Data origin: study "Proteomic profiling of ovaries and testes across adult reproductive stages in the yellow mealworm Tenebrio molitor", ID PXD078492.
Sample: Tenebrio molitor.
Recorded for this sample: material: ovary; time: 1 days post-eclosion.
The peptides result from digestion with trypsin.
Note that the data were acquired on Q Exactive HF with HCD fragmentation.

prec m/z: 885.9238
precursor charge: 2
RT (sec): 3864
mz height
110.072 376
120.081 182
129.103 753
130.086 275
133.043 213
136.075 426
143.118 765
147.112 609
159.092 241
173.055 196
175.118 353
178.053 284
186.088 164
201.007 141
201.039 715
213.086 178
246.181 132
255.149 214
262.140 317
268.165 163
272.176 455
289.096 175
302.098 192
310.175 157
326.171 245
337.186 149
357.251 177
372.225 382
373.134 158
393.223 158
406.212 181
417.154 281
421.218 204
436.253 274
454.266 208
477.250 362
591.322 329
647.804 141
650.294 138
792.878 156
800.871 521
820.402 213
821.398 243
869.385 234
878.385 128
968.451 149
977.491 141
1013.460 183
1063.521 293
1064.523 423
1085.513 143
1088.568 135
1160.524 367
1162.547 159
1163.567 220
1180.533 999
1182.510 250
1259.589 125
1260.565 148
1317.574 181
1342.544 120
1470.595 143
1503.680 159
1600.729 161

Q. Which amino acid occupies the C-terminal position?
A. Residue: lysine (K).

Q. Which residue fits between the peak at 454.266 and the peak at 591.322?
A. Difference 137.056, in line with histidine (H) (residue mass 137.059).

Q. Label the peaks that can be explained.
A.
ion	m/z
y1	147.112
y2	246.181
y3	406.212
y4	477.250
y7	869.385
y8	968.451
y10	1180.533
y11	1317.574
y13	1503.680
y14	1600.729
y14++	800.871
b2	268.165
b4	454.266
b5	591.322
b11++	647.804
y1-H2O	129.103
y1-NH3	130.086
y11-H2O++	650.294
b3-H2O	337.186
b4-H2O	436.253
b10-NH3	1162.547
a1	143.118
int(PD)	213.086
int(PSVH)	421.218
imm(H)	110.072
imm(C(cam))	133.043
imm(Y)	136.075

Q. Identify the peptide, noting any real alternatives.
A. (+57.02)-IPSVHPDVNYDAC(+57.02)VK (confidence 85%)

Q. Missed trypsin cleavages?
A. None.

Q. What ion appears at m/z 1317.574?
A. m/z 1317.574 is assigned as y11, that is, the last 11 residues (HPDVNYDACVK), charge 1+.